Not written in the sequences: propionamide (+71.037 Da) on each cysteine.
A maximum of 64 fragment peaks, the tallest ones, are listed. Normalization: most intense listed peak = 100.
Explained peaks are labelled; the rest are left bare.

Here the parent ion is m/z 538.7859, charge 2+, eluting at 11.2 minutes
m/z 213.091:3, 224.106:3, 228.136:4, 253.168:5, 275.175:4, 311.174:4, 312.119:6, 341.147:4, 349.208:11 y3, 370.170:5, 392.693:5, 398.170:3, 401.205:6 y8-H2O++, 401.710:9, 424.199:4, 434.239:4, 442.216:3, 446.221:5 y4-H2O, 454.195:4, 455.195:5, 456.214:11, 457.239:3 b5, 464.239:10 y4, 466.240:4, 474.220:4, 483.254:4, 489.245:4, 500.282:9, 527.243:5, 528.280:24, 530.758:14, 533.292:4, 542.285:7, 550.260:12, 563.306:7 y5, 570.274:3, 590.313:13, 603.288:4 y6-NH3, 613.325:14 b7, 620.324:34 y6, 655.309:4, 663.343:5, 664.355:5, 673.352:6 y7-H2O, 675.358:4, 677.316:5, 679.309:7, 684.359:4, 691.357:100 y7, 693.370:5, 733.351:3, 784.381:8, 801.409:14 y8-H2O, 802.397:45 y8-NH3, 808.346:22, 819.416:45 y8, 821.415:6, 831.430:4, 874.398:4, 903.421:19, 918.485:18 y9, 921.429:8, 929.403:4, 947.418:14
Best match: GTVQAGVDTTK (confidence 99%)
Mods: none
Chemical formula: C44H77N13O18
Calculated monoisotopic mass: 1075.5510 Da
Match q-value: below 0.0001
Taxon: Homo sapiens
Order not fixed by the main ion series: G1-T2, T9-K11

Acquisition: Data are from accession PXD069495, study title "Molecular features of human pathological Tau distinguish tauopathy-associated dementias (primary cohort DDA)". Species: Homo sapiens. Sample conditions: material: cerebral cortex; clinical group: chronic traumatic encephalopathy; extract: sarkosyl-insoluble fraction. The digestion used trypsin. Instrument used: timsTOF Pro.